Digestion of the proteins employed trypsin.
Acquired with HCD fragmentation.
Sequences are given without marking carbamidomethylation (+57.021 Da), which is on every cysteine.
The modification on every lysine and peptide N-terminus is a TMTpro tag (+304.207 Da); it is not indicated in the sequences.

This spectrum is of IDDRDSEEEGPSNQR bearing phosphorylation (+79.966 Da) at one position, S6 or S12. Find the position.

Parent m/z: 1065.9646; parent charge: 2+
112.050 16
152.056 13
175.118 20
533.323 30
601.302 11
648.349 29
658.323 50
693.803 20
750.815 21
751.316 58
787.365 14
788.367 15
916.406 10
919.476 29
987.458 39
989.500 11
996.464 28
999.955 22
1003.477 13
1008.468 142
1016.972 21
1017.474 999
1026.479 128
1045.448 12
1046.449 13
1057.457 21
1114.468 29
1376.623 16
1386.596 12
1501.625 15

Take y(6) at 658.323, y(7) at 787.365 and y(9) at 1045.448: this evidence fits S6 and not S12. S6 is the site: IDDRDS[Phospho]EEEGPSNQR.

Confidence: high, 99%
Ion assignments: y(6) (658.323) | b(2) (533.323) | y(10)-H3PO4 (1114.468) | b(5) (919.476) | b(3) (648.349) | prec-NH3^2 (1057.457) | y(13)-H3PO4^2 (750.815) | prec-H3PO4^2 (1016.972) | y(1) (175.118) | y(7) (787.365) | y(9) 13C (1046.449) | y(9) (1045.448) | y(5) (601.302) | y(8) (916.406)